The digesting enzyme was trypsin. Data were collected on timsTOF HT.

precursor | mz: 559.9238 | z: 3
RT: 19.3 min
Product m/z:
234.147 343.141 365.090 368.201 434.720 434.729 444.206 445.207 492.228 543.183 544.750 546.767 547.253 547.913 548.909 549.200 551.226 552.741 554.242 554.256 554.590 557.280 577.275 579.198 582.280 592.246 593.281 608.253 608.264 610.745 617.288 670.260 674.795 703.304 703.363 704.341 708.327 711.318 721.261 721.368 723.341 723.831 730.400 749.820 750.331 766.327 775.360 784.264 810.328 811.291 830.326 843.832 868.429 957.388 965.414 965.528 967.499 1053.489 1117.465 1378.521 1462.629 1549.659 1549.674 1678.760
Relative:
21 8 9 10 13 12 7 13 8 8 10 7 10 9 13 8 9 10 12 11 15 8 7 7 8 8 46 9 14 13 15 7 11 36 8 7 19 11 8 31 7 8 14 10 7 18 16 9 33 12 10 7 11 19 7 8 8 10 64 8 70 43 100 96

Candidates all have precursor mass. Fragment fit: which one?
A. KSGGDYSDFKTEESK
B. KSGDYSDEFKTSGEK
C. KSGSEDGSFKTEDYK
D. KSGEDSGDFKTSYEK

KSGGDYSDFKTEESK, option A.

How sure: almost certain
Assigned peaks:
- 234.147: y2
- 434.720: y7 2+
- 445.207: b5
- 492.228: y4
- 554.256: p-NH3 3+
- 554.590: p-NH3 3+ M+1
- 593.281: y5
- 608.264: b6
- 617.288: y10 2+
- 674.795: y11 2+
- 703.304: y12 2+
- 703.363: y6-H2O
- 704.341: y6-NH3
- 721.368: y6
- 766.327: b14 2+
- 810.328: b8
- 868.429: y7
- 957.388: b9
- 1462.629: y13
- 1549.659: y14